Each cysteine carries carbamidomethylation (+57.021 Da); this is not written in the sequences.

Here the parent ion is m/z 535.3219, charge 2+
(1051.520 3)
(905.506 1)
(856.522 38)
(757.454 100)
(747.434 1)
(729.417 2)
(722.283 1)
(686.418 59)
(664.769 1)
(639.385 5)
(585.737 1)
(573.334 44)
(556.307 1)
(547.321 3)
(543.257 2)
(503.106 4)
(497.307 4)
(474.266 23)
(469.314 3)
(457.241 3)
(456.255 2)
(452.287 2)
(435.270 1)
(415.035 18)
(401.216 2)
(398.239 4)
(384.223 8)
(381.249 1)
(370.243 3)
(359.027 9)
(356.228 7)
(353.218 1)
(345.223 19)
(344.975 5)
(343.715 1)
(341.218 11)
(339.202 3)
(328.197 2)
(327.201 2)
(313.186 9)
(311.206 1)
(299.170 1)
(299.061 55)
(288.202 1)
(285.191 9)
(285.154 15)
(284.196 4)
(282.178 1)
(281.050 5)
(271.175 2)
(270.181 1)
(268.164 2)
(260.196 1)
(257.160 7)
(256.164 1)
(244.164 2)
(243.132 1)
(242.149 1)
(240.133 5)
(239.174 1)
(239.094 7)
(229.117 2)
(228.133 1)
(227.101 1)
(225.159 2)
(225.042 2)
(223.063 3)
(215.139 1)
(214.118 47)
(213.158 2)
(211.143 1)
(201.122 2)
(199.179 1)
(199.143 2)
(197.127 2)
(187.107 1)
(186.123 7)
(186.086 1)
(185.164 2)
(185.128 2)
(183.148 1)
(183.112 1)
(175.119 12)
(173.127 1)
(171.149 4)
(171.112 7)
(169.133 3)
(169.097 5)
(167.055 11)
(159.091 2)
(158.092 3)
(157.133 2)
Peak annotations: 157.133 -> int. AL-CO; 158.092 -> y1-NH3; 171.112 -> int. VA; 171.149 -> int. VV-CO; 175.119 -> y1; 185.128 -> int. AL; 185.164 -> int. LV-CO; 186.123 -> a3; 199.143 -> int. VV; 201.122 -> int. VE-CO; 213.158 -> int. LV; 214.118 -> b3; 229.117 -> int. VE; 256.164 -> int. GVV; 270.181 -> int. VVA; 271.175 -> y2-NH3; 284.196 -> int. VAL; 285.191 -> a4; 288.202 -> y2; 313.186 -> b4; 327.201 -> int. GVVA; 328.197 -> y3-NH3; 343.715 -> y6^2; 345.223 -> y3; 356.228 -> a5; 384.223 -> b5; 456.255 -> y4-H2O; 457.241 -> y4-NH3; 469.314 -> a6; 474.266 -> y4; 497.307 -> b6; 556.307 -> y5-NH3; 573.334 -> y5; 686.418 -> y6; 757.454 -> y7; 856.522 -> y8
Likeliest peptide: GGVVALVEGLR (confident)
PTMs: none; Formula: C47H84N14O14; Share of listed intensity explained: 66%; Cleavages seen: 8 of 10; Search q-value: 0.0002; Residues whose order the peaks leave open: G1-V3

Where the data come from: Taxonomy: Nicotiana benthamiana. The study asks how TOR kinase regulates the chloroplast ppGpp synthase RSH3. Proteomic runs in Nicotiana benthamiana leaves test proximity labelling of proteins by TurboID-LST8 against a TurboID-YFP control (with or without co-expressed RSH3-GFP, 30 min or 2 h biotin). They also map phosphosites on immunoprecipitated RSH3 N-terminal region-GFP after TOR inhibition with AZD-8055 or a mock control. The sample: material: leaf; treatment: biotin labelling; time: 2 h; extract: streptavidin enrichment of biotinylated proteins. Digest: trypsin. Acquisition details: instrument Q Exactive, fragmentation HCD.